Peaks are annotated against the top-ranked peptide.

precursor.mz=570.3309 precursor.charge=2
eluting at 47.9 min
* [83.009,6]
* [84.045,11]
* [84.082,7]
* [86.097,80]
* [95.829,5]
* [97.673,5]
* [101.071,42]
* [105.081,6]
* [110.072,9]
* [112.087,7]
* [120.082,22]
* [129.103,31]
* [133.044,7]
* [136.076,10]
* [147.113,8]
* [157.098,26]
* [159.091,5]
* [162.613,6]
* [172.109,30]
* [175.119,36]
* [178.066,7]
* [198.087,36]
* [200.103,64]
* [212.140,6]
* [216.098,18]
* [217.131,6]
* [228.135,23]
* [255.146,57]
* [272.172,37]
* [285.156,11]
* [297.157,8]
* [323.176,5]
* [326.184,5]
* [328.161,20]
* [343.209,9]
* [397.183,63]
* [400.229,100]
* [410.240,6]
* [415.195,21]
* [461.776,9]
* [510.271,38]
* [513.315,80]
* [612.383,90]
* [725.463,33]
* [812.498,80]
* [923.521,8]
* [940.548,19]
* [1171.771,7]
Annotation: 175.119 [y1 +R]; 272.172 [y2 +P]; 343.209 [y3 +A]; 400.229 [y4 +G]; 513.315 [y5 +L]; 612.383 [y6 +V]; 725.463 [y7 +L]; 812.498 [y8 +S]; 940.548 [y9 +Q]; 200.103 [b2 +(+43.01)-GV]; 328.161 [b3 +Q]; 415.195 [b4 +S]; 255.146 [y2-NH3]; 326.184 [y3-NH3]; 923.521 [y9-NH3]; 461.776 [y9-H2O++]; 397.183 [b4-H2O]; 510.271 [b5-H2O]; 172.109 [a2]; 198.087 [internal QS-H2O]; 216.098 [internal QS]; 228.135 [internal VQ]; 84.045 [immonium Q-NH3]; 86.097 [immonium L/I]; 101.071 [immonium Q]; 112.087 [immonium R-NH3]
Candidates:
* (+43.01)-GVQSLVLGAPR (99%)
Elemental formula: C49H86N16O15; Error: +1.2 ppm; Share of listed intensity explained: 83%; Neutral mass: 1138.647 Da

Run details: In terms of species, the sample is from Homo sapiens. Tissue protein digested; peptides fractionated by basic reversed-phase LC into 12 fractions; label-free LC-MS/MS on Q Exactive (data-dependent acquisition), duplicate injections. Experimental condition: material: lung tissue; clinical group: lung squamous cell carcinoma tumor; method: label-free LC-MS/MS, Q Exactive, basic reversed-phase fractionation; fraction: bRPLC fraction 01. Enzyme: trypsin. The fragments were produced by HCD.